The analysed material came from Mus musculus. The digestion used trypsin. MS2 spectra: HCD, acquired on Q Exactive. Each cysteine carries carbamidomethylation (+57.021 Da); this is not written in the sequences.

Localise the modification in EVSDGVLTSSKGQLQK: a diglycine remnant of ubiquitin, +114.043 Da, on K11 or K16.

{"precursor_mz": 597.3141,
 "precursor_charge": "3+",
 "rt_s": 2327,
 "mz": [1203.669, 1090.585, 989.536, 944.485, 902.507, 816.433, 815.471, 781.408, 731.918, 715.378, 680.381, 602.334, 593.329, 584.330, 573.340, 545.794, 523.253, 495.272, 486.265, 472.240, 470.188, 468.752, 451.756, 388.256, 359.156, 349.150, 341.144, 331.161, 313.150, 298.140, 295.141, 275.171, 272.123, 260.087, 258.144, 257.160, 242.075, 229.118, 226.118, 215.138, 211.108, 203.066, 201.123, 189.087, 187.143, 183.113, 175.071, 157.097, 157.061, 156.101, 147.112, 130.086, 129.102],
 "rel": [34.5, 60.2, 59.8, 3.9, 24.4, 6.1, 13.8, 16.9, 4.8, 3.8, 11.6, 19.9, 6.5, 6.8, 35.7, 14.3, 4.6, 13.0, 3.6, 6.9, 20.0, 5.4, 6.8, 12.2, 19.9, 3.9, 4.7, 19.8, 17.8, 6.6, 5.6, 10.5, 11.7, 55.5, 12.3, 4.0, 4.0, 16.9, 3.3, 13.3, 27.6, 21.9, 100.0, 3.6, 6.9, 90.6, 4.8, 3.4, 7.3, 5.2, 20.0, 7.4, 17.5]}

For y1+ at 147.112, y3+ at 388.256 and y5+ at 573.340, K11 gives a match and placement on K16 gives none. So it is K11: EVSDGVLTSSK(gg)GQLQK.

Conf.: firm, 99%
Explained peaks:
mz,ion
129.102,y1-H2O+
130.086,y1-NH3+
147.112,y1+
157.061,int(SS-H2O)
157.097,int(GV)
175.071,int(SS)
187.143,int(LT-CO)
189.087,int(TS)
201.123,a2+
203.066,int(SD)
211.108,b2-H2O+
215.138,int(LT)
229.118,b2+
242.075,int(SDG-H2O)
257.160,y2-H2O+
258.144,y2-NH3+
260.087,int(SDG)
272.123,int(DGV)
275.171,y2+
298.140,b3-H2O+
359.156,int(VSDG)
388.256,y3+
451.756,y7++
470.188,b5-H2O+
486.265,y8-H2O++
495.272,y8++
545.794,y9++
573.340,y5+
593.329,y10-H2O++
602.334,y10++
680.381,y12++
781.408,y14++
815.471,y6+
902.507,y7+
989.536,y8+
1090.585,y9+
1203.669,y10+